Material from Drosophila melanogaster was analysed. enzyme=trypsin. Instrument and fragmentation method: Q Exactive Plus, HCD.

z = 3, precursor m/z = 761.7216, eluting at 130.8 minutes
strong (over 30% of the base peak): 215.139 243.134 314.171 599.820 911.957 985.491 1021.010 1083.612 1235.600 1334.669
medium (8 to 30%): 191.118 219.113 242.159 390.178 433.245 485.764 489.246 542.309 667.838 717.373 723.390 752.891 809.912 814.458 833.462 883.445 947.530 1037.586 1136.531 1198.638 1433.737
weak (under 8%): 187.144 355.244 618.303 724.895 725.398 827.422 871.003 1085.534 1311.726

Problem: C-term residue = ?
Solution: Residue: lysine (K).

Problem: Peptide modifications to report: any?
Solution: Yes, it has a heavy SILAC label on K21.

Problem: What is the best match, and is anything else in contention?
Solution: LEAFGFNAVVVDGHDVEELSK[Label:13C(6)15N(2)] (99%)

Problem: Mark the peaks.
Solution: 242.159 y2, 355.244 y3, 827.422 y7, 1136.531 y10, 1235.600 y11, 618.303 y11 2+, 1334.669 y12, 667.838 y12 2+, 1433.737 y13, 717.373 y13 2+, 752.891 y14 2+, 809.912 y15 2+, 883.445 y16 2+, 911.957 y17 2+, 985.491 y18 2+, 1021.010 y19 2+, 1085.534 y20 2+, 243.134 b2, 314.171 b3, 215.139 a2, 191.118 internal AF-CO, 219.113 internal AF, 390.178 internal GFNA

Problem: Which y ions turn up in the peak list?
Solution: y2, y3, y7, y10, y11, y12, y13, y14, y15, y16, y17, y18, y19 and y20.

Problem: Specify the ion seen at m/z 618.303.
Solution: The annotation at m/z 618.303 is y11 2+, which stands for the last 11 residues (VDGHDVEELSK), charge 2+.